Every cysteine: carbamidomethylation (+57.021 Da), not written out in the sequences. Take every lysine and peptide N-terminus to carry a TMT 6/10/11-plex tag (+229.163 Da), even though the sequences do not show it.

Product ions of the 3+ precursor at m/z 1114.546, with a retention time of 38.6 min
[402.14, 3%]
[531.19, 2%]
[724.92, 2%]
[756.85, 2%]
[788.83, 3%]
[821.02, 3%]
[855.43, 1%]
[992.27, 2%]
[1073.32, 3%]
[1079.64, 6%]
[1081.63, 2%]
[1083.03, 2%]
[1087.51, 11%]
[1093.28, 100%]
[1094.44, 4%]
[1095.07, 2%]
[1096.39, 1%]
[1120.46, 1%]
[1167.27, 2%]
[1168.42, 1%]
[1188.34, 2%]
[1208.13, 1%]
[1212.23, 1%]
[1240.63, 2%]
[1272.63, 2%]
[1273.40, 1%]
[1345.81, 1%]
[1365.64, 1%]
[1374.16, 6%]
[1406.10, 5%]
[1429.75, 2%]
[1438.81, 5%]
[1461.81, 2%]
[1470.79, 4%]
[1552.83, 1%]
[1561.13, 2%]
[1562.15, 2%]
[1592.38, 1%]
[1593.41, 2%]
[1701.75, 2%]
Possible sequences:
  GDEGPIGHQGPIGQEGAP[Oxidation]GRP[Oxidation]GSP[Oxidation]GLP[Oxidation]GMP[Oxidation]GR | 25%
  another sequence or form | 75%
Observed mass: 3340.616 Da
Peaks accounted for:
y11: 1073.32
y15²⁺: 756.85
y17²⁺: 821.02
y29²⁺: 1406.10
y30²⁺: 1470.79
b2: 402.14
b3: 531.19
b9: 1120.46
b15: 1701.75

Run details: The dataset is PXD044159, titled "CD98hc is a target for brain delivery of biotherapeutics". Organism(s): Homo sapiens. The protease here was trypsin. Mass spectrometer Orbitrap Fusion, fragmentation CID. Low-resolution MS/MS; allow 0.5 m/z on fragment masses.